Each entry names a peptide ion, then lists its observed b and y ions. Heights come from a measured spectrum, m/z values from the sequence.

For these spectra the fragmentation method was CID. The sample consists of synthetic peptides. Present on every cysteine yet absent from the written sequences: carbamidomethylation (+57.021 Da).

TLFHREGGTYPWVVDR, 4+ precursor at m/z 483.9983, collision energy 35
175.119 = 8 (y1)
195.111 = 4 (y3^2)
215.139 = 2 (b2)
219.127 = 1 (b5^3)
244.645 = 10 (y4^2)
250.137 = 1 (b4^2)
262.142 = 1 (b6^3)
281.149 = 1 (b7^3)
290.146 = 9 (y2)
300.156 = 1 (b8^3)
328.187 = 1 (b5^2)
333.838 = 1 (b9^3)
337.685 = 1 (y5^2)
362.207 = 2 (b3)
386.211 = 15 (y6^2)
389.214 = 72 (y3)
392.709 = 2 (b6^2)
420.544 = 9 (b11^3)
421.219 = 3 (b7^2)
449.730 = 3 (b8^2)
478.909 = 8 (y12^3)
488.283 = 20 (y4)
499.266 = 1 (b4)
500.254 = 7 (b9^2)
518.267 = 1 (y8^2)
524.595 = 2 (y13^3)
546.777 = 1 (y9^2)
573.618 = 11 (y14^3)
581.786 = 100 (b10^2)
611.313 = 8 (y15^3)
630.312 = 23 (b11^2)
655.367 = 20 (b5)
674.362 = 6 (y5)
723.352 = 96 (b12^2)
771.415 = 1 (y6)
772.886 = 18 (b13^2)
784.410 = 3 (b6)
786.389 = 1 (y13^2)
822.420 = 1 (b14^2)
841.432 = 1 (b7)
859.924 = 1 (y14^2)
934.478 = 1 (y7)
1035.526 = 1 (y8)
1092.547 = 1 (y9)
1162.564 = 1 (b10)

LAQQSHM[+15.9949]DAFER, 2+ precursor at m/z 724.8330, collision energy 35
304.162 = 10 (y2)
313.187 = 11 (b3)
441.246 = 9 (b4)
451.230 = 21 (y3)
461.198 = 3 (y7^2)
464.203 = 3 (b8^2)
504.714 = 5 (y8^2)
522.267 = 100 (y4)
528.278 = 16 (b5)
568.743 = 4 (y9^2)
573.256 = 2 (b10^2)
632.772 = 28 (y10^2)
637.294 = 45 (y5)
665.337 = 23 (b6)
668.291 = 50 (y11^2)
784.329 = 42 (y6)
812.372 = 14 (b7)
921.388 = 57 (y7)
927.399 = 51 (b8)
998.436 = 16 (b9)
1008.420 = 75 (y8)
1136.479 = 28 (y9)
1145.504 = 11 (b10)
1264.537 = 2 (y10)
1274.547 = 23 (b11)

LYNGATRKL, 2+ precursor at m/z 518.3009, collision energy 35
259.176 = 1 (y4^2)
260.197 = 3 (y2)
277.155 = 12 (b2)
294.695 = 1 (y5^2)
323.206 = 4 (y6^2)
380.227 = 34 (y7^2)
388.706 = 1 (b7^2)
391.198 = 4 (b3)
416.298 = 6 (y3)
448.219 = 2 (b4)
452.754 = 31 (b8^2)
461.759 = 100 (y8^2)
519.256 = 1 (b5)
588.383 = 8 (y5)
620.304 = 2 (b6)
645.404 = 29 (y6)
759.447 = 53 (y7)
776.405 = 5 (b7)
904.500 = 2 (b8)
922.510 = 4 (y8)

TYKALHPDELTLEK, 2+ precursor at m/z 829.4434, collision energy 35
265.118 = 1 (b2)
276.155 = 2 (y2)
389.239 = 3 (y3)
393.213 = 2 (b3)
406.227 = 1 (b7^2)
424.224 = 1 (y7^2)
464.250 = 12 (b4)
472.750 = 1 (y8^2)
490.287 = 3 (y4)
528.261 = 1 (b9^2)
541.280 = 2 (y9^2)
577.334 = 20 (b5)
597.822 = 1 (y10^2)
603.371 = 6 (y5)
633.340 = 4 (y11^2)
635.327 = 1 (b11^2)
691.869 = 3 (b12^2)
697.388 = 34 (y12^2)
714.393 = 73 (b6)
732.414 = 13 (y6)
756.391 = 15 (b13^2)
778.920 = 4 (y13^2)
811.446 = 19 (b7)
847.441 = 5 (y7)
926.473 = 12 (b8)
944.494 = 100 (y8)
1055.516 = 5 (b9)
1081.552 = 58 (y9)
1168.600 = 5 (b10)
1194.636 = 22 (y10)
1265.674 = 20 (y11)
1269.647 = 4 (b11)
1382.731 = 6 (b12)
1393.769 = 2 (y12)
1511.774 = 5 (b13)

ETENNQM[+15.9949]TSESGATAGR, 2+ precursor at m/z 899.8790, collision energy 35
303.178 = 21 (y3)
360.140 = 1 (b3)
404.225 = 58 (y4)
468.723 = 1 (y10^2)
474.183 = 2 (b4)
475.262 = 12 (y5)
532.284 = 48 (y6)
542.240 = 1 (y11^2)
588.226 = 5 (b5)
606.270 = 1 (y12^2)
619.316 = 100 (y7)
663.291 = 4 (y13^2)
716.285 = 9 (b6)
720.313 = 16 (y14^2)
748.358 = 37 (y8)
784.834 = 17 (y15^2)
835.358 = 75 (y16^2)
835.390 = 75 (y9)
863.320 = 11 (b7)
936.438 = 67 (y10)
964.368 = 6 (b8)
1051.400 = 5 (b9)
1083.474 = 50 (y11)
1180.442 = 15 (b10)
1211.532 = 28 (y12)
1267.474 = 8 (b11)
1324.496 = 3 (b12)
1325.575 = 20 (y13)
1395.533 = 18 (b13)
1439.618 = 6 (y14)
1496.581 = 11 (b14)
1567.618 = 11 (b15)
1568.661 = 5 (y15)
1624.639 = 4 (b16)

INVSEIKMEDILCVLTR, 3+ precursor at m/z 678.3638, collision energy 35
195.129 = 1 (y3^2)
228.134 = 14 (b2)
276.167 = 22 (y2)
324.679 = 10 (y5^2)
327.203 = 9 (b3)
381.221 = 12 (y6^2)
389.251 = 22 (y3)
414.235 = 2 (b4)
458.252 = 3 (b8^2)
488.319 = 27 (y4)
495.276 = 3 (y8^2)
522.773 = 4 (b9^2)
559.797 = 2 (y9^2)
580.287 = 19 (b10^2)
625.318 = 3 (y10^2)
636.829 = 16 (b11^2)
648.350 = 69 (y5)
656.361 = 16 (b6)
689.365 = 8 (y11^2)
693.371 = 17 (b12^2)
745.907 = 11 (y12^2)
761.434 = 39 (y6)
773.386 = 18 (b13^2)
784.456 = 4 (b7)
810.428 = 9 (y13^2)
822.920 = 27 (b14^2)
853.944 = 100 (y14^2)
874.518 = 6 (y7)
879.462 = 45 (b15^2)
903.479 = 98 (y15^2)
915.497 = 3 (b8)
929.986 = 6 (b16^2)
960.500 = 22 (y16^2)
989.545 = 8 (y8)
1044.539 = 3 (b9)
1118.587 = 1 (y9)
1159.566 = 10 (b10)
1249.628 = 1 (y10)
1272.650 = 11 (b11)
1377.723 = 1 (y11)
1385.734 = 4 (b12)
1644.833 = 1 (b14)

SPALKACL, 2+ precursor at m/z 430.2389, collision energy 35
132.102 = 5 (y1)
185.092 = 35 (b2)
246.136 = 1 (y4^2)
256.129 = 29 (b3)
284.676 = 1 (b6^2)
292.133 = 6 (y2)
302.678 = 1 (y5^2)
338.197 = 14 (y6^2)
363.170 = 6 (y3)
364.692 = 32 (b7^2)
369.213 = 23 (b4)
386.723 = 99 (y7^2)
491.265 = 46 (y4)
497.308 = 4 (b5)
568.345 = 5 (b6)
604.349 = 45 (y5)
675.386 = 100 (y6)
728.376 = 21 (b7)
772.439 = 2 (y7)

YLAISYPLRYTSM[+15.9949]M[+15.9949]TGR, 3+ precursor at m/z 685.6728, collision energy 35
232.140 = 1 (y2)
277.155 = 8 (b2)
314.133 = 1 (y5^2)
333.188 = 1 (y3)
348.192 = 7 (b3)
357.649 = 1 (y6^2)
408.173 = 1 (y7^2)
461.276 = 3 (b4)
480.223 = 1 (y4)
539.308 = 1 (b9^2)
548.308 = 2 (b5)
567.755 = 1 (y9^2)
620.840 = 1 (b10^2)
624.297 = 1 (y10^2)
627.259 = 1 (y5)
671.364 = 1 (b11^2)
672.824 = 13 (y11^2)
711.371 = 2 (b6)
714.291 = 1 (y6)
754.355 = 16 (y12^2)
797.871 = 58 (y13^2)
808.424 = 1 (b7)
815.339 = 1 (y7)
854.413 = 27 (y14^2)
861.915 = 1 (b14^2)
889.932 = 100 (y15^2)
912.439 = 1 (b15^2)
921.508 = 1 (b8)
940.950 = 1 (b16^2)
946.474 = 2 (y16^2)
978.402 = 1 (y8)
1077.609 = 1 (b9)
1134.503 = 1 (y9)
1240.672 = 1 (b10)
1341.720 = 1 (b11)

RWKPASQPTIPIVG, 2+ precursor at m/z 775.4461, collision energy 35
288.192 = 1 (y3)
343.188 = 2 (b2)
385.245 = 34 (y4)
427.735 = 1 (b7^2)
471.283 = 9 (b3)
476.262 = 1 (b8^2)
498.329 = 3 (y5)
526.785 = 2 (b9^2)
568.335 = 2 (b4)
583.327 = 22 (b10^2)
599.376 = 2 (y6)
604.356 = 2 (y12^2)
631.854 = 9 (b11^2)
639.373 = 4 (b5)
688.396 = 34 (b12^2)
696.429 = 13 (y7)
697.396 = 3 (y13^2)
726.405 = 3 (b6)
737.930 = 59 (b13^2)
824.488 = 2 (y8)
854.463 = 23 (b7)
911.520 = 1 (y9)
951.516 = 1 (b8)
982.557 = 1 (y10)
1052.564 = 3 (b9)
1079.609 = 8 (y11)
1165.648 = 100 (b10)
1207.704 = 1 (y12)
1262.700 = 1 (b11)
1375.784 = 1 (b12)
1393.784 = 1 (y13)

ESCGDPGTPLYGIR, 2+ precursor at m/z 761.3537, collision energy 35
217.082 = 1 (b2)
288.203 = 1 (y2)
345.224 = 7 (y3)
377.113 = 1 (b3)
434.134 = 1 (b4)
438.751 = 1 (y8^2)
487.277 = 5 (y9^2)
508.288 = 7 (y4)
544.790 = 1 (y10^2)
549.161 = 19 (b5)
573.301 = 1 (y11^2)
621.372 = 1 (y5)
646.214 = 1 (b6)
653.316 = 9 (y12^2)
696.832 = 1 (y13^2)
703.235 = 2 (b7)
718.425 = 59 (y6)
804.283 = 23 (b8)
819.472 = 4 (y7)
876.494 = 3 (y8)
973.547 = 100 (y9)
1014.420 = 3 (b10)
1088.573 = 4 (y10)
1145.595 = 7 (y11)
1177.483 = 5 (b11)
1234.505 = 1 (b12)
1305.626 = 1 (y12)
1347.589 = 3 (b13)
1392.658 = 1 (y13)

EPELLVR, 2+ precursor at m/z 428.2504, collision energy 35
175.119 = 54 (y1)
227.103 = 5 (b2)
274.187 = 100 (y2)
315.203 = 7 (y5^2)
356.145 = 1 (b3)
387.271 = 46 (y3)
469.229 = 1 (b4)
500.355 = 10 (y4)
582.313 = 3 (b5)
629.398 = 13 (y5)
681.382 = 7 (b6)
726.451 = 11 (y6)

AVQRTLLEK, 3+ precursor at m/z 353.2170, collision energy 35
147.113 = 3 (y1)
171.113 = 15 (b2)
195.123 = 1 (y3^2)
228.140 = 2 (b4^2)
251.665 = 1 (y4^2)
276.155 = 2 (y2)
278.664 = 2 (b5^2)
299.171 = 1 (b3)
302.189 = 1 (y5^2)
335.206 = 22 (b6^2)
380.240 = 5 (y6^2)
389.239 = 11 (y3)
391.748 = 2 (b7^2)
444.269 = 100 (y7^2)
455.272 = 9 (b4)
456.269 = 7 (b8^2)
493.803 = 14 (y8^2)
502.324 = 5 (y4)
556.320 = 1 (b5)
603.371 = 1 (y5)
669.404 = 1 (b6)
759.472 = 1 (y6)
782.488 = 1 (b7)

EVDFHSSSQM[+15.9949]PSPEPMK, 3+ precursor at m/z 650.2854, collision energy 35
229.118 = 1 (b2)
278.153 = 1 (y2)
301.154 = 1 (y5^2)
314.640 = 1 (b5^2)
344.145 = 1 (b3)
358.156 = 1 (b6^2)
375.206 = 9 (y3)
393.197 = 24 (y7^2)
401.672 = 1 (b7^2)
445.188 = 1 (b8^2)
466.714 = 15 (y8^2)
491.214 = 3 (b4)
504.249 = 1 (y4)
509.217 = 3 (b9^2)
530.744 = 4 (y9^2)
574.260 = 100 (y10^2)
582.735 = 30 (b10^2)
601.301 = 18 (y5)
617.776 = 5 (y11^2)
631.261 = 2 (b11^2)
661.292 = 1 (y12^2)
674.777 = 4 (b12^2)
688.333 = 3 (y6)
715.305 = 1 (b6)
723.304 = 1 (b13^2)
785.386 = 94 (y7)
787.825 = 11 (b14^2)
802.337 = 3 (b7)
803.355 = 3 (y14^2)
901.872 = 4 (b16^2)
910.403 = 1 (y16^2)
932.422 = 8 (y8)
1017.427 = 4 (b9)
1060.480 = 1 (y9)
1147.512 = 5 (y10)
1164.463 = 3 (b10)
1321.576 = 1 (y12)